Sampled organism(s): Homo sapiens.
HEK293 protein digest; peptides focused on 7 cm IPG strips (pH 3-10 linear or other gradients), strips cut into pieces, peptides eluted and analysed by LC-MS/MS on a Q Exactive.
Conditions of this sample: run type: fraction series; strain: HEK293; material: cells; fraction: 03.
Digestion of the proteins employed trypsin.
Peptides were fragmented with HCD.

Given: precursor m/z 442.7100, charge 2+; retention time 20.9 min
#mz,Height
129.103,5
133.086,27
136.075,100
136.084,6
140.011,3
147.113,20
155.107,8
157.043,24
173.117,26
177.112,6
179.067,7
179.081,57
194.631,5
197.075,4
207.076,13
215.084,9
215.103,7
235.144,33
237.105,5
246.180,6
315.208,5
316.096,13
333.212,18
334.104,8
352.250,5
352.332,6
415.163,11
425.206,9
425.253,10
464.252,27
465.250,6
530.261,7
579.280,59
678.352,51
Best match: (carb)-YVDMSVK, confident, 99%
Mods: carbamylation on the N-terminus | Formula: C38H61N9O13S | Mass error: -6.2 ppm | Bonds covered: 6 of 6 | Source protein: ATP synthase peripheral stalk subunit OSCP, mitochondrial (ATP5PO, P48047) | Location: 193-199 | Organism: Homo sapiens
Labelled peaks:
129.103: y1-H2O
136.075: imm(Y)
147.113: y1
179.081: a1
207.076: b1
215.103: internal VD
246.180: y2
316.096: internal DMS-H2O
333.212: y3
334.104: internal DMS
464.252: y4
579.280: y5
678.352: y6